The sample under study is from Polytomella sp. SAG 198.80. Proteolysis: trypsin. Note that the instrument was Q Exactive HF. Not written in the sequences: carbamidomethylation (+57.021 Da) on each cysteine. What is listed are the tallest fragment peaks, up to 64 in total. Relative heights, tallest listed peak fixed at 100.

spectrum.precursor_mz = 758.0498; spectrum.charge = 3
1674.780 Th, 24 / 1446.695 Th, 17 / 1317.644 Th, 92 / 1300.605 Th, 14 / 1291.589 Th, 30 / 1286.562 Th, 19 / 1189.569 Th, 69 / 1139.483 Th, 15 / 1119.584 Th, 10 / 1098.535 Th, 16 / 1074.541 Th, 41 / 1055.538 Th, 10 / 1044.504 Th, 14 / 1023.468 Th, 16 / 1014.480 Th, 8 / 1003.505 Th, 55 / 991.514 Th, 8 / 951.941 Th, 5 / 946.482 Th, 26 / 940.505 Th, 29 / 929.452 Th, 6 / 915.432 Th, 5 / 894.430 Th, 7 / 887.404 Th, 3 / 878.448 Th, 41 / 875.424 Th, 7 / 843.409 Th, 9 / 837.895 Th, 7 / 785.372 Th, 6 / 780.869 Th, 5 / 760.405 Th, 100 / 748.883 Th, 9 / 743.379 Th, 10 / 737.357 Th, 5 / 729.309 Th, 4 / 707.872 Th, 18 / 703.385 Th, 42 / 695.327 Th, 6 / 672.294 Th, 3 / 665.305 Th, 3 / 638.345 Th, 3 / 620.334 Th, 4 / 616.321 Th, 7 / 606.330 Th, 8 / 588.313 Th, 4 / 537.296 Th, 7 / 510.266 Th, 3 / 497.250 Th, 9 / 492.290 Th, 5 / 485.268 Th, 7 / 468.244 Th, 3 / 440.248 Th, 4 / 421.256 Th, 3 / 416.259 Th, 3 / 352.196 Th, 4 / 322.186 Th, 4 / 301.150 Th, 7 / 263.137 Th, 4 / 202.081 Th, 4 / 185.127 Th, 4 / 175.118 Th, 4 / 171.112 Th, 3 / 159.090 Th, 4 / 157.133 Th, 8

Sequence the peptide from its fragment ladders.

The precursor at m/z 758.0498 with charge 3+ has a neutral mass of 2271.128 Da.

Starting from water plus a proton (19.018), the y series reads from the C-terminus:
y1 175.118: +156.100 = R
y2 322.186: +147.068 = F
y3 421.256: +99.070 = V
y4 492.290: +71.034 = A
y5 606.330: +114.040 = N
y6 703.385: +97.055 = P
y7 760.405: +57.020 = G
y8 946.482: +186.077 = W
y9 1003.505: +57.023 = G
y10 1074.541: +71.036 = A
y11 1189.569: +115.028 = D
y13 1446.695: +257.126 = a gap (could be A + W, or E + K, in either order)
y15 1674.780: +228.085 = a gap (could be M + P, or N + N, in either order)
Whole peptide (MH+) minus the last y ion: 597.35 = an unread stretch

b series from the N-terminal end, starting value H+ (1.007):
b2 185.127: +184.120 = a gap (could be A + L/I, in either order)
b? 485.268: +300.141 = a gap (could be H + Y, or N + W, in either order)

Across the two ladders, b 485.268 to the complement of y 1674.780: 113.09 = L/I

Sequence with mass gaps: [gap 184.120][gap 300.141]L[gap 228.085][gap 257.126]DAGWGPNAVFR. Any L could be I.

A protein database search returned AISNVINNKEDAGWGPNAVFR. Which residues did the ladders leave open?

The gap of 184.120 is AI, calculated 184.121.
The gap of 300.141 is SNV, calculated 300.143.
The gap of 228.085 is NN, calculated 228.086.
The gap of 257.126 is KE, calculated 257.138.
Total: 2271.140 Da calculated, 2271.128 Da from the precursor.

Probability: 0.99
Ions assigned:
y7: 760.405
y11: 1189.569
y9: 1003.505
y6: 703.385
y10: 1074.541
y8: 946.482
y15: 1674.780
y13: 1446.695
y12-18: 1300.605
y19^2+: 1044.504
y7-17: 743.379
y5: 606.330
a2: 157.133
y16^2+: 894.430
y15^2+: 837.895
internal SNV: 301.150
b5: 485.268
y8-17: 929.452
b15^2+: 785.372
y14^2+: 780.869
y4: 492.290
internal SN: 202.081
y6^2+: 352.196
b2: 185.127
immonium W: 159.090
y1: 175.118
y2: 322.186
b5-17: 468.244
internal AV: 171.112
y3: 421.256